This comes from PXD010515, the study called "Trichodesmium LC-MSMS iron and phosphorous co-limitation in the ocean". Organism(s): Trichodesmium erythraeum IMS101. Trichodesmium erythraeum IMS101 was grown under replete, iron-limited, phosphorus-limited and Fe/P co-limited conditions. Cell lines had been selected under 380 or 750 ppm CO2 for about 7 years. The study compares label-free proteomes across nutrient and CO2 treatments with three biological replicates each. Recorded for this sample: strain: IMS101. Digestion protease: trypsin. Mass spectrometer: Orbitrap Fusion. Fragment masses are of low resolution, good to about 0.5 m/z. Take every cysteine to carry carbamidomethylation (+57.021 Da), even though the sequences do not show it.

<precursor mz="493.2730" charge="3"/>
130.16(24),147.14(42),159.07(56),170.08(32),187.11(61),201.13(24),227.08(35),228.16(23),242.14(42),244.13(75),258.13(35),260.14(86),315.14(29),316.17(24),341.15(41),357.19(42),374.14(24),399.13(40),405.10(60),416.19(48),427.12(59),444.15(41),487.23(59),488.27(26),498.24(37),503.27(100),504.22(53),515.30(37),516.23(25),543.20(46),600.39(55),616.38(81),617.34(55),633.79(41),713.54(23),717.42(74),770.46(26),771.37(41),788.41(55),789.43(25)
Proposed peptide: WGAEVFATLSGVLK - 0.99
Modifications: none
Molecular formula: C70H108N16O19
Precursor error: -0.3 ppm
Share of listed intensity explained: 49%
Source protein: Enolase (eno, Q110V4)
Stretches of unproven order: W1-G2, G11-V12
Annotated peaks:
147.14  y1
159.07  immonium W
242.14  y2-H2O
244.13  b2
260.14  y2
315.14  b3
416.19  y4
444.15  b4
487.23  prec-H2O+++
503.27  y5
543.20  b5
616.38  y6
717.42  y7
770.46  y8-H2O
788.41  y8
789.43  y8 isotope